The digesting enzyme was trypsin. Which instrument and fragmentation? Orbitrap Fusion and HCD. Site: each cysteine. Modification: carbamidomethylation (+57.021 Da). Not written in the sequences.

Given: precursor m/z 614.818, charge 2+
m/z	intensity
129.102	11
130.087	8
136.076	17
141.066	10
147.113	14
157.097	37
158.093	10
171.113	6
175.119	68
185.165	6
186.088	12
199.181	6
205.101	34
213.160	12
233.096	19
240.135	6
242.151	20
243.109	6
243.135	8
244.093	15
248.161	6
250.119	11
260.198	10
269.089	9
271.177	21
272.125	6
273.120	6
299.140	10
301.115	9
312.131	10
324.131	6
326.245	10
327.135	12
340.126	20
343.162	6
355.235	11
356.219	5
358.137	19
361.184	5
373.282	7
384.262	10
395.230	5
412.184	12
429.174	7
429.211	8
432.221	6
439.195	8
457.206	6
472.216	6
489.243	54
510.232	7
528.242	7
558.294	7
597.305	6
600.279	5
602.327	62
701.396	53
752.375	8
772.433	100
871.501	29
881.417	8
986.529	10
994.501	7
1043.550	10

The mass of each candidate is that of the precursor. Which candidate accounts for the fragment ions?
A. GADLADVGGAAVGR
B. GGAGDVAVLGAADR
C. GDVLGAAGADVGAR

Choice B (GGAGDVAVLGAADR).

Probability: 0.99
Peak labels:
158.09 a3
171.11 internal VA
175.12 y1
185.17 internal VL-CO
186.09 b3
213.16 internal VL
242.15 internal LGA
243.11 b4
244.09 internal AGD
272.13 internal GDV
273.12 y2-NH3
301.12 internal GAGD
340.13 b5-H2O
343.16 internal AGDV
358.14 b5
361.18 y3
429.21 a6
432.22 y4
439.20 b6-H2O
457.21 b6
472.22 y5-NH3
489.24 y5
510.23 b7-H2O
528.24 b7
602.33 y6
701.40 y7
772.43 y8
871.50 y9
986.53 y10
1043.55 y11
Probable second peptide in the scan: TMLEGHYFTK, 2+, precursor 613.80. Ions: y1 147.11, b2 233.10, y2 248.16, y3 395.23, y4 558.29, y6 752.38, y7 881.42, y8 994.50